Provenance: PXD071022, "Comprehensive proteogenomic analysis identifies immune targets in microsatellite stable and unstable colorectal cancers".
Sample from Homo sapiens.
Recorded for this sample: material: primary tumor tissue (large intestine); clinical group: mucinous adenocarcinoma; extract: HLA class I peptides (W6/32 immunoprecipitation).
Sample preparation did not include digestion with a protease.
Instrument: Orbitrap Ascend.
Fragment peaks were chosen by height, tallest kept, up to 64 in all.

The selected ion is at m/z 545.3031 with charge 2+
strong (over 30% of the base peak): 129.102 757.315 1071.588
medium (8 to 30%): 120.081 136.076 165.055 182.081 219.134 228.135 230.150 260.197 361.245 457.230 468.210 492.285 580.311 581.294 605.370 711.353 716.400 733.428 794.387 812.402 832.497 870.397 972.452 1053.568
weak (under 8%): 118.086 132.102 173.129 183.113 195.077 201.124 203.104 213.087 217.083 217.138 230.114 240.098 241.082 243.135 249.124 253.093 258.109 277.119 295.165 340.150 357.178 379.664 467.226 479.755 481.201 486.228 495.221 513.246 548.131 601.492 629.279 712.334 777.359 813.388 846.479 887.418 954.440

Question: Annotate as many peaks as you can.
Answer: 132.10 -> y1 +I, 260.20 -> y2 +K, 361.25 -> y3 +T, 492.29 -> y4 +M, 605.37 -> y5 +L, 733.43 -> y6 +Q, 832.50 -> y7 +V, 258.11 -> b2 +QE, 357.18 -> b3 +V, 479.76 -> b8^2, 716.40 -> y6-17, 240.10 -> b2-18, 241.08 -> b2-17, 340.15 -> b3-17, 467.23 -> b4-18, 468.21 -> b4-17, 580.31 -> b5-18, 581.29 -> b5-17, 711.35 -> b6-18, 712.33 -> b6-17, 812.40 -> b7-18, 813.39 -> b7-17, 230.11 -> a2

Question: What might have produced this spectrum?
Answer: QEVQLMTKI 99%